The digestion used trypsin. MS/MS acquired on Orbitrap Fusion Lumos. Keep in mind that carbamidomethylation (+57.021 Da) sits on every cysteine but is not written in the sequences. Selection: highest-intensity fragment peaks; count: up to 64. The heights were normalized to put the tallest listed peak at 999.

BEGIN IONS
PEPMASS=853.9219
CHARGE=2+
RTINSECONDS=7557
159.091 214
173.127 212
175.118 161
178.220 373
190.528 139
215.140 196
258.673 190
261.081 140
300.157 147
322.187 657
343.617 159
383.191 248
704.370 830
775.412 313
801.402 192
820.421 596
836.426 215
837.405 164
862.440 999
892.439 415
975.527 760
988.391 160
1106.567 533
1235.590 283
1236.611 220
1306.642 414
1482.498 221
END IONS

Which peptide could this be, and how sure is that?
ADLTAEMISAPLGDFR
Confidence in the match: 99%

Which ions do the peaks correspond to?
[(175.118, "y1 +R"), (322.187, "y2 +F"), (704.370, "y6"), (775.412, "y7 +A"), (862.440, "y8 +S"), (975.527, "y9 +I"), (1106.567, "y10 +M"), (1235.590, "y11 +E"), (1306.642, "y12 +A"), (300.157, "b3 +ADL"), (383.191, "b4-H2O"), (215.140, "internal-LT")]

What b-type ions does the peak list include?
b3.

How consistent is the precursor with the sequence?
theoretical_mz=853.9245; error=-3.1 ppm.

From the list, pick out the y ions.
y1, y2, y6, y7, y8, y9, y10, y11 and y12.